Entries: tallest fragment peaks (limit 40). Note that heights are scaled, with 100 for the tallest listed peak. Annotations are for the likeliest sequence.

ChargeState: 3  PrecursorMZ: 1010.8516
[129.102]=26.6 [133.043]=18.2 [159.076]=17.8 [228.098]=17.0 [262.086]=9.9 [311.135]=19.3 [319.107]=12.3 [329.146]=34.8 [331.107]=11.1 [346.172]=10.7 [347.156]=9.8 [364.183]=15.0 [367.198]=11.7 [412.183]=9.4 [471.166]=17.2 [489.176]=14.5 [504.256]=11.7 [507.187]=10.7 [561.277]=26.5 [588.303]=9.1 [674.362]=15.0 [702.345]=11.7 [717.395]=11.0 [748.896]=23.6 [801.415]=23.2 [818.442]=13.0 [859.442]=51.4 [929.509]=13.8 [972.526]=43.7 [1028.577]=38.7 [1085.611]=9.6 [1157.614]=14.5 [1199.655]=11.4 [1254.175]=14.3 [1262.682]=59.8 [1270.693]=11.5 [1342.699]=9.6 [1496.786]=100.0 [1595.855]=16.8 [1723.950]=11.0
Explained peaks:
367.198 y(3) +GYK
504.256 y(4) +H
561.277 y(5) +G
674.362 y(6) +I
859.442 y(8) +GQ
972.526 y(9) +L
1085.611 y(10) +I
1199.655 y(11) +N
1270.693 y(12) +A
1496.786 y(14) +PE
748.896 y(14)^2
1595.855 y(15) +V
1723.950 y(16) +K
1157.614 y(21)^2
1262.682 y(23)^2 +PL
1342.699 y(24)^2 +C(cam)
159.076 b(2) +AS
347.156 b(4) +ST
507.187 b(5) +C(cam)
129.102 y(1)-18
1254.175 y(23)-17^2
228.098 b(3)-18
329.146 b(4)-18
489.176 b(5)-18
262.086 int. TC(cam)
412.183 int. PEAN
588.303 int. PLTFE
702.345 int. PLTFEN
133.043 imm. C(cam)
Putative peptide: ASSTC(cam)PLTFENVKVPEANILGQIGHGYK (99%)
Mods: carbamidomethylation on C5
Molecular formula: C134H212N36O42S
Mass error: +1.6 ppm
Intensity explained: 77%
Bonds covered: 16 of 27
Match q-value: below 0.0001
Protein match: Short/branched chain specific acyl-CoA dehydrogenase, mitochondrial (ACADSB, P45954)
Species: Homo sapiens
Measured neutral mass: 3029.533 Da
Order not shown by the fragments: A1-S2, S3-T4, P6-L7, T8-V12, P15-E16, G21-Q22, G26-K28

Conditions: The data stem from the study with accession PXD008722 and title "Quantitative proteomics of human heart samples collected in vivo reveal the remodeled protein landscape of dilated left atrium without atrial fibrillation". Organism of origin: Homo sapiens. Sample conditions: material: right atrium biopsy; clinical group: mitral valve regurgitation; fraction: 5. Protein cleavage by trypsin. Fragment spectra were generated by HCD and measured on Q Exactive.